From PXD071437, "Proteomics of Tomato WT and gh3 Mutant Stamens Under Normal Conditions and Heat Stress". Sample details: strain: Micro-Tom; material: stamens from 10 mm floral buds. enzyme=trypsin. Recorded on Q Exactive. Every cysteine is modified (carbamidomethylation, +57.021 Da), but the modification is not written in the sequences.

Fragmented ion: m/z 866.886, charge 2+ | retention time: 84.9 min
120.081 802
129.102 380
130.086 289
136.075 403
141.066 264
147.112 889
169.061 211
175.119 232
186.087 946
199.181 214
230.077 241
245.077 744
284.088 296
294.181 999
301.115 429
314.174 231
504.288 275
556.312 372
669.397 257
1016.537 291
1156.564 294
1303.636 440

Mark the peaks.
ion	m/z
y(1) +K	147.112
y(2) +F	294.181
y(4) +YV	556.312
y(5) +L	669.397
y(8) +FAE	1016.537
b(2) +AN	186.087
b(3) +D	301.115
y(1)-18	129.102
y(1)-17	130.086
b(2)-17	169.061
b(3)-17	284.088
ND internal	230.077
DE internal	245.077
AEL internal	314.174
F immonium	120.081
Y immonium	136.075

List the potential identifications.
1. ANDEDGDFAELYVFK - 0.99

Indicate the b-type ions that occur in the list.
b2 and b3.

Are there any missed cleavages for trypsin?
No missed cleavages.

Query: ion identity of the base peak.
The signal at m/z 294.181 corresponds to y(2), namely the last 2 residues (FK), charge 1+.